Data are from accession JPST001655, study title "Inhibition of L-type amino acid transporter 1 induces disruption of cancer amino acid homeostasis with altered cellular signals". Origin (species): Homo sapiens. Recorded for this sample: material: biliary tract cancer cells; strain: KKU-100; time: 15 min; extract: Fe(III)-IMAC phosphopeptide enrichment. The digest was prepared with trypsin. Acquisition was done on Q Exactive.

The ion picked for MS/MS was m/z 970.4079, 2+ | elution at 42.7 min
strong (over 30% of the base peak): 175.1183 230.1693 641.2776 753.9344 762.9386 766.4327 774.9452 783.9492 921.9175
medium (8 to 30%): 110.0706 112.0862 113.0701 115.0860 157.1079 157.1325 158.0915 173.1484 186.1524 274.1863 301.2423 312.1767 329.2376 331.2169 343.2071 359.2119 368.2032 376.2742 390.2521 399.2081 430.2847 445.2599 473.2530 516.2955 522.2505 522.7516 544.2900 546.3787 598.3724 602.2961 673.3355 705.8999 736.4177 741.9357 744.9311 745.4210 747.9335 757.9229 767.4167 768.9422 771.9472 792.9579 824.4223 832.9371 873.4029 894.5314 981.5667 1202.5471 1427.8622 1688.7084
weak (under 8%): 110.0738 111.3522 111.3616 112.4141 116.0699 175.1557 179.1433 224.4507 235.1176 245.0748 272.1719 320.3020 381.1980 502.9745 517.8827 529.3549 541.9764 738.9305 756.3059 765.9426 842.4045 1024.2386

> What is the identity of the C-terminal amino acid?
Arginine (R)

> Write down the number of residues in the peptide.
14 amino acid residues.

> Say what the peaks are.
y1 = 175.1183 | y2 = 312.1767 | b1 = 359.2119 | b2 = 473.2530 | b3 = 544.2900 | b4 = 673.3355 | y1-H2O = 157.1079 | y1-NH3 = 158.0915 | y3-H3PO4 = 381.1980 | y5-H3PO4 = 641.2776 | y6-H3PO4 = 756.3059 | a1 = 331.2169 | a2 = 445.2599 | a3 = 516.2955 | H immonium = 110.0706 | R-NH3 immonium = 112.0862 | cleaved tag = 230.1693

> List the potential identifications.
1. (tmt)-ENAEQGEVDMES(ph)HR (very high)

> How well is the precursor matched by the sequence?
Using the theoretical m/z of 970.4064, one obtains an error of +1.6 ppm.